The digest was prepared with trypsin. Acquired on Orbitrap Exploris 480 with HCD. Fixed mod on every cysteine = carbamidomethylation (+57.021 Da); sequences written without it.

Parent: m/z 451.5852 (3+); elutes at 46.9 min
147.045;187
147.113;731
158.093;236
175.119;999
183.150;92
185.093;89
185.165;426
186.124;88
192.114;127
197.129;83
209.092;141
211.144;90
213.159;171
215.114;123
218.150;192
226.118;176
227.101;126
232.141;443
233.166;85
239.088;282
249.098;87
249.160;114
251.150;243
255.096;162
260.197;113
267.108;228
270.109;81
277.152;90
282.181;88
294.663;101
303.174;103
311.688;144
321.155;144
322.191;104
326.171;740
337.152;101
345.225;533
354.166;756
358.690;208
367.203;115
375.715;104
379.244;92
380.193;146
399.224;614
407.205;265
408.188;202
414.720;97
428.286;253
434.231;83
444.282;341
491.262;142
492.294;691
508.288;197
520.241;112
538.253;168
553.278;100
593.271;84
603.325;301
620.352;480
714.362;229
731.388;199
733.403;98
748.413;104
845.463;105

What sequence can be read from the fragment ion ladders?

The precursor appears at m/z 451.5852 with charge 3+; its neutral mass is 1351.734 Da.

y ladder from the C-terminus, baseline water + proton = 19.018:
y1 175.119: +156.101 = R
y2 232.141: +57.022 = G
y3 345.225: +113.084 = L/I
y4 492.294: +147.069 = F
y5 620.352: +128.058 = Q
y6 748.413: +128.061 = Q
y7 845.463: +97.050 = P
Last y ion to whole peptide (MH+): 507.28 = a stretch of undetermined residues

b series read N-terminus first; origin at a proton (1.007):
b 379.244: +378.237 = a stretch of undetermined residues
b 508.288: +129.044 = E
b 733.403: +225.115 = a gap that could be P + Q

These singly charged ions give only part of the sequence: [378.237 Da]EPQQFLGR. L stands for leucine or isoleucine, which have the same mass.

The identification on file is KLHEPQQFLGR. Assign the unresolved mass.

378.237: KLH, 378.238 by calculation
Total: 1351.736 Da calculated, 1351.734 Da from the precursor.

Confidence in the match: secure, 99%
Peak identities: 175.119 y1 | 232.141 y2 | 345.225 y3 | 492.294 y4 | 620.352 y5 | 748.413 y6 | 845.463 y7 | 379.244 b3 | 508.288 b4 | 303.174 b5^2 | 733.403 b6 | 367.203 b6^2 | 158.093 y1-NH3 | 215.114 y2-NH3 | 603.325 y5-NH3 | 731.388 y6-NH3 | 414.720 y7-NH3^2 | 491.262 b4-NH3 | 294.663 b5-NH3^2 | 358.690 b6-NH3^2 | 380.193 internal LHE